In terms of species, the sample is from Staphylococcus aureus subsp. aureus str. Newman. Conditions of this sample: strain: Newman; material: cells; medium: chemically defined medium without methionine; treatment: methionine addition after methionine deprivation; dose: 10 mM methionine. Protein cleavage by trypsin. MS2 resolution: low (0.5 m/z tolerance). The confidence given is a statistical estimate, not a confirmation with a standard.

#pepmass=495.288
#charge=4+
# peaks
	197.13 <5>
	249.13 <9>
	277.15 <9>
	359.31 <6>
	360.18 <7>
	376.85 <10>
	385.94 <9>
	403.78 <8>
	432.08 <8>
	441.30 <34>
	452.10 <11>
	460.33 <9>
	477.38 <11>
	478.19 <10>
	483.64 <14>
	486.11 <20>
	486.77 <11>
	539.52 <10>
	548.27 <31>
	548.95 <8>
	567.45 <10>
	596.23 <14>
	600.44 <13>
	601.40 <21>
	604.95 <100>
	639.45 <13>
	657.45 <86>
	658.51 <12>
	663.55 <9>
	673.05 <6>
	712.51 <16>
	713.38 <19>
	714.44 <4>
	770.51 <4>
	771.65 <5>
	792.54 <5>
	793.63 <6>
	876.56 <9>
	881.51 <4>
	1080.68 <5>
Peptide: AQKPVDNITQIIGGTPVVK
Chance of being right: 90%
Other contenders: none close
Mods: none
Chemical formula: C88H152N24O27
Theoretical neutral mass: 1977.1259 Da
Intensity explained: 49%
Bond coverage: 4 of 18
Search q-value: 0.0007
Order not shown by the fragments: A1-Q10, G14-K19
Peak assignments: {"b11++": 604.95, "y7": 657.45, "b10++": 548.27, "b11-H2O++ or b11-NH3++": 596.23, "b6 or y7-H2O": 639.45, "y6": 600.44, "y7 13C": 658.51, "b10-H2O++": 539.52, "y8++": 385.94, "y8": 770.51}